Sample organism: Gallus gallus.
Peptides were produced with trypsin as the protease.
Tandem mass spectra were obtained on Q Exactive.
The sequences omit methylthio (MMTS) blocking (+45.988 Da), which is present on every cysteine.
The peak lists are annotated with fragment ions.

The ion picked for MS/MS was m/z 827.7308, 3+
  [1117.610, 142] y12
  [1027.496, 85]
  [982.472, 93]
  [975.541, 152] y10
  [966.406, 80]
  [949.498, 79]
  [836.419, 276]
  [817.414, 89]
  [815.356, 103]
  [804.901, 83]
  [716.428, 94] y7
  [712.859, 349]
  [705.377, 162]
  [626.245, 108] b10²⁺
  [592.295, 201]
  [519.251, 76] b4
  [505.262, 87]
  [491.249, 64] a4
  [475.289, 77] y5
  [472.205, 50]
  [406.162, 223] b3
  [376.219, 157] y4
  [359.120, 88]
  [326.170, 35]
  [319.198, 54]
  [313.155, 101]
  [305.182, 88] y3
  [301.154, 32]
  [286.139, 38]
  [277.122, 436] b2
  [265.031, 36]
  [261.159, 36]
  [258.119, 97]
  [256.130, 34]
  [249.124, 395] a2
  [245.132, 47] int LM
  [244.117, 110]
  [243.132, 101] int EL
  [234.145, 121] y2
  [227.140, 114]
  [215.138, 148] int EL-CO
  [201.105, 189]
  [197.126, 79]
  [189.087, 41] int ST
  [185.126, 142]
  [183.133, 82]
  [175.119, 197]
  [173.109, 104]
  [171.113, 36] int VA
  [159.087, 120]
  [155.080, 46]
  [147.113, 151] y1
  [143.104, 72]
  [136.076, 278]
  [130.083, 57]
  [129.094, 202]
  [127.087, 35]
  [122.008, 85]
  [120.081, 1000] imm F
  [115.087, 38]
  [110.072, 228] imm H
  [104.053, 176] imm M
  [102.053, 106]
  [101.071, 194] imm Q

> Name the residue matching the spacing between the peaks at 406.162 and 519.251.
Delta = 113.089; match: leucine or isoleucine (L/I) (residue mass 113.084).

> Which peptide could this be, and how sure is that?
1. FEELMVCSHEIAASTAQLVAASK (99%)

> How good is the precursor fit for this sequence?
The m/z calculates to 827.7323, so the error is -1.8 ppm.